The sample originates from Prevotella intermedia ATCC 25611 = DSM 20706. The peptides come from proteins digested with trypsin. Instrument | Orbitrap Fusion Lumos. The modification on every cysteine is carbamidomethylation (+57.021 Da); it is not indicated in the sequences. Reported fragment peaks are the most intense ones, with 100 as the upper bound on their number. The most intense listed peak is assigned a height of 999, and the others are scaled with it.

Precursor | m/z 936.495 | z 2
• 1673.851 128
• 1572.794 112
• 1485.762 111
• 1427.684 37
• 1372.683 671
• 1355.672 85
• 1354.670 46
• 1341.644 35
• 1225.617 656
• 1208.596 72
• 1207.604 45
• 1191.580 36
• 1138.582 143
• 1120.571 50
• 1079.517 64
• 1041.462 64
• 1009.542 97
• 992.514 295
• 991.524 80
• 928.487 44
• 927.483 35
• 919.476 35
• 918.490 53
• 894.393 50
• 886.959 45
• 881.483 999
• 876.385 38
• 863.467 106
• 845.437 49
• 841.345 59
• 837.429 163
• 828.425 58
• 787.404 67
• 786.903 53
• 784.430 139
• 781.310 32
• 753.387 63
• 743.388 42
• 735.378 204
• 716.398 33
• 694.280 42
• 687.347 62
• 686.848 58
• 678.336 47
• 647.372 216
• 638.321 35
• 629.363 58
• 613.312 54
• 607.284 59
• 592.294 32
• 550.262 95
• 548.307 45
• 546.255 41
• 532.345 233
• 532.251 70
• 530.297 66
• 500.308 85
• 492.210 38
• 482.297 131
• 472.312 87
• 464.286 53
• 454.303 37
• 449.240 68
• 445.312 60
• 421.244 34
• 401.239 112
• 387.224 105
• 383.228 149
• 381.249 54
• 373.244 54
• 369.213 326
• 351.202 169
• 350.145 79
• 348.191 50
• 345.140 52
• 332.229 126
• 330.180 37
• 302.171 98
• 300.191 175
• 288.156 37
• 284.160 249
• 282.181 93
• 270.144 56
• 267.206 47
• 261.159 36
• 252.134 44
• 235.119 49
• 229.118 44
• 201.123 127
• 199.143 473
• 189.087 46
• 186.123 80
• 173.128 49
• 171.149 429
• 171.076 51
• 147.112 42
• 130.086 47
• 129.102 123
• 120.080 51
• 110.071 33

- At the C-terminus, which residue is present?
  K = lysine.

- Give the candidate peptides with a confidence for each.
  {"VVTSLFSEQPHDSLGKK": 0.99}

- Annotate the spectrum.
  110.071 Imm-H; 120.080 Imm-F; 129.102 y1-H2O; 130.086 y1-NH3; 147.112 y1; 171.076 internal TS-H2O; 171.149 a2; 173.128 internal VT-CO; 186.123 internal GK; 189.087 internal TS; 199.143 b2; 201.123 internal VT; 235.119 internal PH; 261.159 internal LF; 270.144 internal VTS-H2O; 282.181 b3-H2O; 284.160 internal TSL-H2O; 288.156 internal VTS; 300.191 b3; 302.171 internal TSL; 330.180 internal SLF-H2O; 332.229 y3; 345.140 internal SEQ; 348.191 internal SLF; 350.145 internal PHD; 369.213 b4-H2O; 387.224 b4; 401.239 internal VTSL; 445.312 y4; 449.240 internal TSLF; 472.312 a5; 482.297 b5-H2O; 492.210 internal FSEQ; 500.308 b5; 532.345 y5; 550.262 internal PHDSL; 607.284 internal PHDSLG; 613.312 b11^2; 629.363 b6-H2O; 647.372 b6; 678.336 y12-NH3^2; 686.848 y12^2; 687.347 y12^2+i; 716.398 b7-H2O; 743.388 y13^2; 784.430 y7; 786.903 y14^2; 787.404 y14^2+i; 828.425 y15-H2O^2; 837.429 y15^2; 845.437 b8-H2O; 881.483 y8; 886.959 y16^2; 927.483 prec-H2O^2; 992.514 y9-NH3; 1009.542 y9; 1120.571 y10-H2O; 1138.582 y10; 1207.604 b11-H2O; 1208.596 b11-NH3; 1225.617 b11; 1354.670 y12-H2O; 1372.683 y12; 1427.684 b13; 1485.762 y13; 1572.794 y14; 1673.851 y15

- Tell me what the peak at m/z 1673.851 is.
  What appears at m/z 1673.851 is y15, namely the last 15 residues (TSLFSEQPHDSLGKK), charge 1+.

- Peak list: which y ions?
  y1, y3, y4, y5, y7, y8, y9, y10, y12, y13, y14, y15 and y16.